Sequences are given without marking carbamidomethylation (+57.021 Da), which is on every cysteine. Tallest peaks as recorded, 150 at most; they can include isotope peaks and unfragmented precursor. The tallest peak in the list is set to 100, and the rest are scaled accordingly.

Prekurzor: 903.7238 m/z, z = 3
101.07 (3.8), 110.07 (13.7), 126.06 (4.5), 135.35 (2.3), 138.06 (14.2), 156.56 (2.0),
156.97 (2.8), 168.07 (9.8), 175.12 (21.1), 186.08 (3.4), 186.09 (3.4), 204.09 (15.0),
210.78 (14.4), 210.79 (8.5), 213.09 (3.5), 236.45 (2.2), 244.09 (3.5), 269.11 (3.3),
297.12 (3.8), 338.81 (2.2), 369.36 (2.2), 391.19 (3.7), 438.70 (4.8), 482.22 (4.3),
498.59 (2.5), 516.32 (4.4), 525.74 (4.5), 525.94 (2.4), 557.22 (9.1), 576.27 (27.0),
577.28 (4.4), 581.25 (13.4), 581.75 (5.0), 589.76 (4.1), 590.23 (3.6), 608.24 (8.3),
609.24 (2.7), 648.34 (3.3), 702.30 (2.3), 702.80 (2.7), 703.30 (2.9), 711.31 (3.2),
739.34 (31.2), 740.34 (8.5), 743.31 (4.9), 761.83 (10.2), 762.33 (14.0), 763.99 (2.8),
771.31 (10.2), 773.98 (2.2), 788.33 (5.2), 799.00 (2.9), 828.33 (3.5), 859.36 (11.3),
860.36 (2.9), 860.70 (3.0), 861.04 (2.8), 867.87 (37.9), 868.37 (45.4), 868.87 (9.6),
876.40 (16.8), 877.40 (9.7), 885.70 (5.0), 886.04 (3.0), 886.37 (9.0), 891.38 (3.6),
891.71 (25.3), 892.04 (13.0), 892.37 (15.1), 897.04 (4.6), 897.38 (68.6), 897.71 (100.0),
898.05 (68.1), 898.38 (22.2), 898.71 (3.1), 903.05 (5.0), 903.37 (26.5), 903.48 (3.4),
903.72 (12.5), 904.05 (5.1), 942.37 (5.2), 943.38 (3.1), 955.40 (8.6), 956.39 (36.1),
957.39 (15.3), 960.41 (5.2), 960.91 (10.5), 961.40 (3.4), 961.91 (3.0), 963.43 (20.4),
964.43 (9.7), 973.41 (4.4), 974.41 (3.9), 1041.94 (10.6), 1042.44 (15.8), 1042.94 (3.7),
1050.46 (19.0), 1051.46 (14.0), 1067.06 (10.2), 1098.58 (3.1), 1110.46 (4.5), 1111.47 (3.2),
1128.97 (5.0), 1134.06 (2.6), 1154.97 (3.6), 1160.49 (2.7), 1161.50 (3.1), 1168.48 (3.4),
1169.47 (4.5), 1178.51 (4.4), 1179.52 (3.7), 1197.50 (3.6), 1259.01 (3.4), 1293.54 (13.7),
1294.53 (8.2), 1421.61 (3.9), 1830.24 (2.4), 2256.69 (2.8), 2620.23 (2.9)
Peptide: QGQSSHYGQTDRQ[+0.9840]GQSSHYGQTDR
Probability correct: 55%
Alternatives: QGQSSHYGQTDRQGQSSHYGQTDR as its M+1 isotope (prob. 30%)
Protein match: Repetin (RPTN, Q6XPR3)
Protein positions: 541-564
Annotation (best match): 101.07 -> a1, 110.07 -> Imm-H, 175.12 -> y1, 186.09 -> b2, 297.12 -> b3-NH3, 391.19 -> y3, 438.70 -> y7++, 482.22 -> y8++, 525.74 -> y9++, 576.27 -> y5, 577.28 -> y5 iso1, 581.25 -> y10-NH3++, 581.75 -> y10-NH3++ iso1, 589.76 -> y10++, 608.24 -> b6-NH3, 739.34 -> y6, 740.34 -> y6 iso1, 771.31 -> b7-NH3, 788.33 -> b7, 828.33 -> b8-NH3, 861.04 -> y23+++, 876.40 -> y7, 877.40 -> y7 iso1, 955.40 -> b9-H2O, 956.39 -> b9-NH3, 957.39 -> b9-NH3 iso1, 963.43 -> y8, 964.43 -> y8 iso1, 973.41 -> b9, 974.41 -> b9 iso1, 1050.46 -> y9, 1051.46 -> y9 iso1, 1161.50 -> y10-NH3, 1178.51 -> y10, 1179.52 -> y10 iso1

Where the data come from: organism=Homo sapiens. Conditions of this sample: material: stimulated saliva; extract: LysC and trypsin digest; method: nano-LC C18 reversed phase, Q Exactive HF, top12 DDA HCD. Digestion of the proteins employed trypsin. Acquired with HCD fragmentation.